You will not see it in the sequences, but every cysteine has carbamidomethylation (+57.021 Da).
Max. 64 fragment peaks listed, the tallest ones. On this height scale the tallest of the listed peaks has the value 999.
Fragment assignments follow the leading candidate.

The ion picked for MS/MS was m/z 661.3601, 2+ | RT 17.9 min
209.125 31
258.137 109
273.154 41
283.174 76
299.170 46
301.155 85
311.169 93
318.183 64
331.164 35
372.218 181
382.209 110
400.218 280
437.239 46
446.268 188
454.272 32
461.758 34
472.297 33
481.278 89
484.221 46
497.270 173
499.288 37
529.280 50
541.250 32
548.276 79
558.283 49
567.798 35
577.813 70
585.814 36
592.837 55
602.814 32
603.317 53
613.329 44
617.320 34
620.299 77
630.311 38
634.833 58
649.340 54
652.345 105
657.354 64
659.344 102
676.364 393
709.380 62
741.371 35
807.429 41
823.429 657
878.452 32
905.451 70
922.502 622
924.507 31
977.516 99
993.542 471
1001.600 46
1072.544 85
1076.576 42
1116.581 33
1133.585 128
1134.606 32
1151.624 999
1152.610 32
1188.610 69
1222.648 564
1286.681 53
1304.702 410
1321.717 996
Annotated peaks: 318.183 = y3 +NGK, 446.268 = y4 +K, 676.364 = y6 +TE, 823.429 = y7 +F, 922.502 = y8 +V, 461.758 = y8++, 993.542 = y9 +A, 497.270 = y9++, 1151.624 = y11 +GT, 1222.648 = y12 +A, 400.218 = b5, 499.288 = b6 +V, 301.155 = y3-NH3, 558.283 = y5-NH3, 659.344 = y6-NH3, 1076.576 = y10-H2O, 1133.585 = y11-H2O, 567.798 = y11-NH3++, 602.814 = y12-H2O++, 603.317 = y12-NH3++, 311.169 = b4-H2O, 382.209 = b5-H2O, 481.278 = b6-H2O, 652.345 = prec-H2O++, 1321.717 = prec
Proposed peptide: VAGTAVFTEKNGK [0.99]
Mods: none
Molecular formula: C58H96N16O19
Theoretical neutral mass: 1320.7038 Da
Error: +1.4 ppm
Matched intensity: 72%
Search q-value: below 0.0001
Protein's organism: Flavobacterium johnsoniae
Order not shown by the fragments: G3-T4, T8-E9, N11-K13

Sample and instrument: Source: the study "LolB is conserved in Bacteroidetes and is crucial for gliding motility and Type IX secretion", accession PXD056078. The sample was sourced from Flavobacterium johnsoniae. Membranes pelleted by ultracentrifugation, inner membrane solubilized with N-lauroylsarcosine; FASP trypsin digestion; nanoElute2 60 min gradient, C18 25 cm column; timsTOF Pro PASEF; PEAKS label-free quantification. Digestion: trypsin. Acquired on timsTOF Pro.